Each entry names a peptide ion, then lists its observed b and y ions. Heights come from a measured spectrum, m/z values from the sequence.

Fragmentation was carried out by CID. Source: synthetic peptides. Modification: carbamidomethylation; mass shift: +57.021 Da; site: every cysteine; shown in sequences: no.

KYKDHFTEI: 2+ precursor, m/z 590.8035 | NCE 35
261.14: 3 <y2>
292.17: 6 <b2>
362.19: 5 <y3>
410.21: 1 <b6++>
420.26: 5 <b3>
460.73: 9 <b7++>
509.26: 7 <y4>
525.26: 100 <b8++>
526.76: 11 <y8++>
535.29: 13 <b4>
646.32: 20 <y5>
672.35: 9 <b5>
761.35: 7 <y6>
819.41: 16 <b6>
889.44: 14 <y7>
920.46: 13 <b7>
1049.51: 2 <b8>
1052.50: 27 <y8>

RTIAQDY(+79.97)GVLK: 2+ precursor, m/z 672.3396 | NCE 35
258.16: 5 <b2>
260.20: 16 <y2>
343.19: 7 <b6++>
359.27: 2 <y3>
371.24: 18 <b3>
416.29: 5 <y4>
442.28: 11 <b4>
464.70: 1 <b7++>
487.22: 1 <y8++>
493.21: 5 <b8++>
542.74: 3 <b9++>
543.77: 1 <y9++>
570.34: 13 <b5>
599.29: 3 <b10++>
659.32: 97 <y5>
685.36: 100 <b6>
774.34: 8 <y6>
902.40: 1 <y7>
928.39: 6 <b7>
973.44: 42 <y8>
985.41: 20 <b8>
1084.48: 67 <b9>
1086.52: 12 <y9>
1187.57: 5 <y10>
1197.57: 67 <b10>

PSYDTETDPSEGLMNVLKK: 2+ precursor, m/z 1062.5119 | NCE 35
388.29: 2 <y3>
463.18: 10 <b4>
487.36: 1 <y4>
516.30: 2 <y9++>
564.23: 2 <b5>
601.40: 3 <y5>
608.34: 3 <y11++>
665.86: 2 <y12++>
693.27: 8 <b6>
732.44: 4 <y6>
780.90: 2 <y14++>
794.32: 4 <b7>
831.42: 6 <y15++>
845.53: 2 <y7>
888.94: 4 <y16++>
902.55: 10 <y8>
909.35: 60 <b8>
970.47: 6 <y17++>
989.46: 4 <b18++>
1006.40: 4 <b9>
1013.99: 2 <y18++>
1031.59: 13 <y9>
1093.43: 2 <b10>
1118.62: 3 <y10>
1215.68: 100 <y11>
1222.47: 6 <b11>
1279.50: 1 <b12>
1330.70: 8 <y12>
1392.58: 1 <b13>
1431.75: 10 <y13>
1523.62: 2 <b14>
1560.79: 3 <y14>
1637.66: 2 <b15>
1661.84: 5 <y15>
1736.73: 2 <b16>
1849.82: 2 <b17>

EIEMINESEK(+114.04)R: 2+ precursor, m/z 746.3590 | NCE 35
243.13: 4 <b2>
372.18: 15 <b3>
417.26: 22 <y2>
438.71: 1 <y6++>
495.25: 3 <y7++>
503.22: 18 <b4>
546.30: 12 <y3>
560.77: 13 <y8++>
616.30: 32 <b5>
625.30: 26 <y9++>
633.33: 45 <y4>
659.30: 1 <b10++>
681.84: 5 <y10++>
730.34: 3 <b6>
762.37: 25 <y5>
859.39: 23 <b7>
876.42: 100 <y6>
946.42: 3 <b8>
989.50: 36 <y7>
1075.46: 5 <b9>
1120.54: 24 <y8>
1249.58: 8 <y9>
1317.60: 6 <b10>

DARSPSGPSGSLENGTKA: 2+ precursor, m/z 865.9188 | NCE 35
343.17: 4 <b3>
376.22: 3 <y4>
430.20: 4 <b4>
482.24: 1 <y10++>
490.26: 9 <y5>
500.23: 2 <b11++>
602.79: 3 <y13++>
614.29: 7 <b6>
619.30: 3 <y6>
621.29: 3 <b13++>
651.32: 3 <y14++>
671.31: 7 <b7>
678.31: 5 <b14++>
694.84: 3 <y15++>
706.82: 6 <b15++>
732.39: 4 <y7>
757.35: 12 <b16++>
768.36: 5 <b8>
772.89: 10 <y16++>
808.41: 100 <y17++>
819.42: 5 <y8>
821.40: 32 <b17++>
855.40: 6 <b9>
876.44: 3 <y9>
912.42: 3 <b10>
999.45: 4 <b11>
1060.53: 4 <y11>
1112.53: 7 <b12>
1117.55: 6 <y12>
1241.58: 24 <b13>
1301.63: 7 <y14>
1355.62: 6 <b14>
1388.67: 3 <y15>
1412.64: 5 <b15>
1513.69: 7 <b16>

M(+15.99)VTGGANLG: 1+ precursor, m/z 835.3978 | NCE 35
405.18: 2 <b4>
462.20: 2 <b5>
488.25: 10 <y6>
533.24: 15 <b6>
589.29: 27 <y7>
647.28: 22 <b7>
688.36: 2 <y8>
760.37: 100 <b8>

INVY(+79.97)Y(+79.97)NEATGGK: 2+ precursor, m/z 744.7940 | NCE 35
228.13: 9 <b2>
261.16: 9 <y3>
327.20: 13 <b3>
338.67: 5 <y7++>
362.20: 15 <y4>
433.24: 18 <y5>
460.18: 2 <y8++>
562.28: 16 <y6>
570.23: 18 <b4>
581.70: 10 <y9++>
631.23: 100 <y10++>
676.33: 14 <y7>
688.25: 44 <y11++>
813.26: 13 <b5>
919.36: 37 <y8>
927.30: 7 <b6>
1056.35: 9 <b7>
1127.38: 13 <b8>
1162.39: 80 <y9>
1228.43: 9 <b9>
1261.45: 50 <y10>
1285.45: 2 <b10>
1342.48: 9 <b11>
1375.50: 2 <y11>

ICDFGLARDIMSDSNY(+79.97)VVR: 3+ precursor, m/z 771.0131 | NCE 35
274.19: 7 <y2>
373.26: 3 <y3>
389.15: 7 <b3>
409.18: 3 <y6++>
466.70: 2 <y7++>
510.21: 7 <y8++>
524.75: 4 <b9++>
536.22: 3 <b4>
575.73: 5 <y9++>
581.29: 8 <b10++>
593.24: 4 <b5>
616.29: 6 <y4>
632.28: 4 <y10++>
646.81: 7 <b11++>
689.79: 1 <y11++>
690.33: 5 <b12++>
706.32: 7 <b6>
730.33: 10 <y5>
747.84: 8 <b13++>
791.36: 1 <b14++>
803.36: 16 <y13++>
817.36: 14 <y6>
848.38: 4 <b15++>
859.90: 3 <y14++>
888.41: 14 <y15++>
932.39: 7 <y7>
933.46: 5 <b8>
961.95: 13 <y16++>
969.89: 2 <b16++>
1019.42: 100 <y8>
1048.49: 3 <b9>
1068.96: 2 <b18++>
1099.47: 16 <y18++>
1150.46: 8 <y9>
1161.57: 6 <b10>
1292.61: 3 <b11>